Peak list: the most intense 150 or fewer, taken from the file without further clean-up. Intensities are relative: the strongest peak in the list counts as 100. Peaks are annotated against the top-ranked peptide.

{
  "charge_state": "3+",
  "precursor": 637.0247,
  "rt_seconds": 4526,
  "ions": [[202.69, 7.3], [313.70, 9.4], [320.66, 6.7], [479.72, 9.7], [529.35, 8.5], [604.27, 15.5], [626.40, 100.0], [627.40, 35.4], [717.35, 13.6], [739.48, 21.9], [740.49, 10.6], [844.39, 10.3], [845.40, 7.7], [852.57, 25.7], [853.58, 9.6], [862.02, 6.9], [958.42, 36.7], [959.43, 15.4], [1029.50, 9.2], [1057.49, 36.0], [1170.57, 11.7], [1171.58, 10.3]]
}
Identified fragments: y4 = 529.35, y5 = 626.40, y5(2+) = 313.70, y6 = 739.48, y7 = 852.57, b8 = 844.39, b9 = 958.42, b9(2+) = 479.72, b10 = 1057.49, b11 = 1170.57, a10 = 1029.50, y5 iso1 = 627.40, y7 iso1 = 853.58, b9 iso1 = 959.43, b11 iso1 = 1171.58
Best candidate: DATSRPTDNVLIPQLIR
How sure: fairly high, 90%
Chemical formula: C82H141N25O27; Intensity explained: 84%; Cleavages seen: 6 of 16; Protein match: SEC63 homolog, protein translocation regulator (Sec63, A0A8I5ZYJ9); Location: 263-279; Organism: Rattus norvegicus; Stretches of unproven order: D1-D8, Q14-R17

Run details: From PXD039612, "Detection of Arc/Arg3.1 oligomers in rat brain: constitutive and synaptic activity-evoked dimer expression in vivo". The sample material stems from Rattus norvegicus. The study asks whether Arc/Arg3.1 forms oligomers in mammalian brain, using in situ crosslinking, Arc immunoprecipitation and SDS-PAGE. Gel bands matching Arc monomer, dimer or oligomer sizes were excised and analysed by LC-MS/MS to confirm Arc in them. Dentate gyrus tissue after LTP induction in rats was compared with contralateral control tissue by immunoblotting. The peptides result from digestion with trypsin. The instrument was Orbitrap Exploris 480, and the fragmentation method was HCD.